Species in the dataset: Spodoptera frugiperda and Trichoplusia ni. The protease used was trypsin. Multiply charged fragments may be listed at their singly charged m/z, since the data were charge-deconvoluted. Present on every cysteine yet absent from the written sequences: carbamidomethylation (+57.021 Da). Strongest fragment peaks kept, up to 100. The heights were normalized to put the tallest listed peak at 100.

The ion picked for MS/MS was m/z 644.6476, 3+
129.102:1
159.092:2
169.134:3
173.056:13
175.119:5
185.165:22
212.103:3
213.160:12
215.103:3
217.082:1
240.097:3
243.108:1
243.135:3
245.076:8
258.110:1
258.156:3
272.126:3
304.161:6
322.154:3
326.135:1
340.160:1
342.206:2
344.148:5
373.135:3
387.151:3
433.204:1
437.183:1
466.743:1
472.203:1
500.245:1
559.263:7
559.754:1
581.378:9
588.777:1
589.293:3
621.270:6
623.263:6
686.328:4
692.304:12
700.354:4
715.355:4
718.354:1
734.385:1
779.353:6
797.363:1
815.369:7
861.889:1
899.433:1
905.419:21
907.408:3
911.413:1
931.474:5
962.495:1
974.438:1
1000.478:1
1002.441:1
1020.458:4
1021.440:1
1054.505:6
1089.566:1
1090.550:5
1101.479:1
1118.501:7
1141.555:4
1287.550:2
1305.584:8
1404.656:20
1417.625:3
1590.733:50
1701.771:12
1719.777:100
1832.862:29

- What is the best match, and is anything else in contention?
  VLEWVERN[+0.9840]GGVAGMEER - near certain

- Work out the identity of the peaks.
  1719.777 -> y15, 1590.733 -> y14, 1832.862 -> y16, 185.165 -> a2, 905.419 -> y9, 1404.656 -> y13, 173.056 -> N[+0.9840]G internal, 692.304 -> y6, 1701.771 -> y15-H2O, 213.160 -> b2, 1305.584 -> y12, 621.270 -> y5, 304.161 -> y2, 175.119 -> y1, 1141.555 -> b10, 243.135 -> LE internal, 159.092 -> Imm-W, 342.206 -> b3, 433.204 -> y3, 1002.441 -> y10-H2O, 588.777 -> y11 2+, 500.245 -> VERN[+0.9840] internal

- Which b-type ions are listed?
  b2, b3 and b10.